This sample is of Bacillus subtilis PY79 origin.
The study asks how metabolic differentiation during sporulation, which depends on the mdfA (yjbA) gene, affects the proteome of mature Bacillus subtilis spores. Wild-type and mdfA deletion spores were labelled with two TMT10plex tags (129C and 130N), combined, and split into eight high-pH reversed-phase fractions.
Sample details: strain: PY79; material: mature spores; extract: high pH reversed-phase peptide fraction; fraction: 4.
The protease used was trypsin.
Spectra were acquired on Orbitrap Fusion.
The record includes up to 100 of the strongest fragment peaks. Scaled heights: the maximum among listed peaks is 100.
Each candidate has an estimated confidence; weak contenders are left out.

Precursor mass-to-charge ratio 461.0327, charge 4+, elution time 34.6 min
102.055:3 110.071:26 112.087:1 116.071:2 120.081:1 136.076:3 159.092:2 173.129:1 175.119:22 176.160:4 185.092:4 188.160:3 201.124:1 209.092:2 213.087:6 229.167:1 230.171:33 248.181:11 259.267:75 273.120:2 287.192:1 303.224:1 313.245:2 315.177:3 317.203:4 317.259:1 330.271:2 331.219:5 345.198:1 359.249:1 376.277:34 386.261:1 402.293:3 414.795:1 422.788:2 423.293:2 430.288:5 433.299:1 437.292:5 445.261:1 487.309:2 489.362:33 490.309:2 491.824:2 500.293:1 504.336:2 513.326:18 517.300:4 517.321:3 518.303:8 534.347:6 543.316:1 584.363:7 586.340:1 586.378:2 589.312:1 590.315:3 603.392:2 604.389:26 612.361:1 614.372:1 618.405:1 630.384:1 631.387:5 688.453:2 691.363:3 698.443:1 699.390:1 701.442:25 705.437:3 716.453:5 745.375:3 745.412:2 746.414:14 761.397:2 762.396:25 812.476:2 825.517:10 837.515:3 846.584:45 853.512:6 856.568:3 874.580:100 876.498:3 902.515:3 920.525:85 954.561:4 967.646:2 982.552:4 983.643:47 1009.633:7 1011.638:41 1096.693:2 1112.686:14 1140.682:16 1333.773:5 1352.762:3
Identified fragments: imm(E) 102.06, imm(H) 110.07, tag ion 230.17, b(1) 317.20, y(1)-NH3 359.25, y(1) 376.28, a(2) 402.29, b(2) 430.29, y(2) 489.36, b(3) 517.32, y(3)-H2O 586.38, y(3) 604.39, y(4) 701.44, y(5)-H2O 812.48, a(4) 846.58, b(4)-H2O 856.57, b(4) 874.58, a(5) 983.64, b(5) 1011.64, a(6) 1112.69, b(6) 1140.68, b(8) 1352.76
Best match: [TMT6plex]-SISK[TMT6plex]HEPDLK[TMT6plex] (very strong, 99%)
Modified residues: a TMT 6/10/11-plex tag on the N-terminus, a TMT 6/10/11-plex tag on K4 and a TMT 6/10/11-plex tag on K10
Chemical formula: C74[13C]12H144N17[15N]3O23
Error: -0.5 ppm
Explained intensity: 52%
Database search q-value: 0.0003
Order taken from the database: none